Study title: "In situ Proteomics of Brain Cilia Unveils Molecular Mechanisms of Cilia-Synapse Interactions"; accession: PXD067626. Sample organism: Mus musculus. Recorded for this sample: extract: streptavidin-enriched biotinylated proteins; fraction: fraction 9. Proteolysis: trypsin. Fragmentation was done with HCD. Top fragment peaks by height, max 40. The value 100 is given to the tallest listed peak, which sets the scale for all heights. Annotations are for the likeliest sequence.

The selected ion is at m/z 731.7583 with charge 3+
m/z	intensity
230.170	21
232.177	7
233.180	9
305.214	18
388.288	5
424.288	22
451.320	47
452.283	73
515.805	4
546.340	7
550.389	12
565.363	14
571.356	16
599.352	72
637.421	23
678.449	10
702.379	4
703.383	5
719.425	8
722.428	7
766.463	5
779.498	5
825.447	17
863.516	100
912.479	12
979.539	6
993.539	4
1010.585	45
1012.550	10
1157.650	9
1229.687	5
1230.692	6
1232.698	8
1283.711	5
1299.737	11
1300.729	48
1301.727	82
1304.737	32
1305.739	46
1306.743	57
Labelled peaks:
451.32 → y1 +K[+304.2071]
452.28 → b1 +[+304.2071]-F
565.36 → b2 +L
678.45 → b3 +I
779.50 → b4 +T
515.81 → b6++ +HN
424.29 → a1
305.21 → cleaved tag
Interpretation: [+304.2071]-FLITHNPTNATLN[+0.9840]K[+304.2071] - 20%; else [+304.2071]-FLITHNPTNATLNK[+304.2071] as its M+1 isotope - 5%; else [+304.2071]-FLITHNPTN[+0.9840]ATLNK[+304.2071] - 5%
Measured neutral mass: 2192.253 Da